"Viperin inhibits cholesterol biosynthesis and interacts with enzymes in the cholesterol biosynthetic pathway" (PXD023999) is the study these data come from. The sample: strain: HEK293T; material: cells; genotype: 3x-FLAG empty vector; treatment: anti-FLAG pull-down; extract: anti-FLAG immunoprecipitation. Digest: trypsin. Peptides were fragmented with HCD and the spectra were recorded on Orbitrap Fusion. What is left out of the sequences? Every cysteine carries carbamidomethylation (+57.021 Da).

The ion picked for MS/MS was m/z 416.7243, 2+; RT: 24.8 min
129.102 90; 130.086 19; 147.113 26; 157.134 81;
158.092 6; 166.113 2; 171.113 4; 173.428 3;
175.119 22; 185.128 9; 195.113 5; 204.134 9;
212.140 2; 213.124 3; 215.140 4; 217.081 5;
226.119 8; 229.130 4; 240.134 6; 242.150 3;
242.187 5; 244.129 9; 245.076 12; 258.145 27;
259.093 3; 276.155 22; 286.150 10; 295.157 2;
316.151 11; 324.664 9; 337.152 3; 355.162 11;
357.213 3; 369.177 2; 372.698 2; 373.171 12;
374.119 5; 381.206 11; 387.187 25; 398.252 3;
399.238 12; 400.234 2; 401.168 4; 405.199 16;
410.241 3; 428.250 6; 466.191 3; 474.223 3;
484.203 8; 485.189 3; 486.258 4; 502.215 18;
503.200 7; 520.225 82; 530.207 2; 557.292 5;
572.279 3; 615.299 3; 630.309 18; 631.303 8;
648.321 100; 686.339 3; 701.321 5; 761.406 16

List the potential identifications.
ALKDEEK (almost certain, 99%)

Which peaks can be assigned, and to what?
129.10 y1-H2O
130.09 y1-NH3
147.11 y1
157.13 a2
185.13 b2
217.08 int(DE-CO)
242.19 int(LK)
244.13 int(KD)
245.08 int(DE)
258.15 y2-H2O
259.09 int(EE)
276.16 y2
316.15 y5-NH3++
324.66 y5++
355.16 int(KDE-H2O)
357.21 int(LKD)
373.17 int(KDE)
374.12 int(DEE)
381.21 y6++
387.19 y3-H2O
405.20 y3
410.24 b4-H2O
428.25 b4
486.26 int(LKDE)
502.22 y4-H2O
503.20 y4-NH3
520.23 y4
557.29 b5
630.31 y5-H2O
648.32 y5
686.34 b6
761.41 y6

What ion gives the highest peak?
For m/z 648.321, the assignment is y5: the last 5 residues (KDEEK), charge 1+.

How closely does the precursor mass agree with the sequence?
The computed m/z is 416.7242; the error is therefore +0.3 ppm.